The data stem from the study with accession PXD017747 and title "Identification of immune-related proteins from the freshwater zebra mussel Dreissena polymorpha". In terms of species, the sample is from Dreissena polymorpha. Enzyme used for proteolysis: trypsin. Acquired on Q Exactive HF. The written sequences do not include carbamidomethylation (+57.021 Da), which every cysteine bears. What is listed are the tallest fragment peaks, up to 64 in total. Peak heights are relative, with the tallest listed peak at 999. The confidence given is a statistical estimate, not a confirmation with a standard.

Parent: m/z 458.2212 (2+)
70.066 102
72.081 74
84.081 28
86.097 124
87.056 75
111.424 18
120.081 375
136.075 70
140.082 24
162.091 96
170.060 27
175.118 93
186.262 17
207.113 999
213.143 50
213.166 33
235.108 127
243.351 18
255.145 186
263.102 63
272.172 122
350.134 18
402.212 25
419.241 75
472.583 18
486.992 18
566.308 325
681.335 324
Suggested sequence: SFDFFPR 99%
Modifications: none
Molecular formula: C45H58N10O11
Mass error: -0.9 ppm
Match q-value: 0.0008
Measured neutral mass: 914.428 Da
Peaks accounted for: 207.11 (a2), 120.08 (imm F), 566.31 (y4), 681.34 (y5), 255.15 (y2-NH3), 235.11 (b2), 272.17 (y2), 70.07 (imm P), 175.12 (y1), 419.24 (y3), 263.10 (internal-FD), 402.21 (y3-NH3), 350.13 (b3)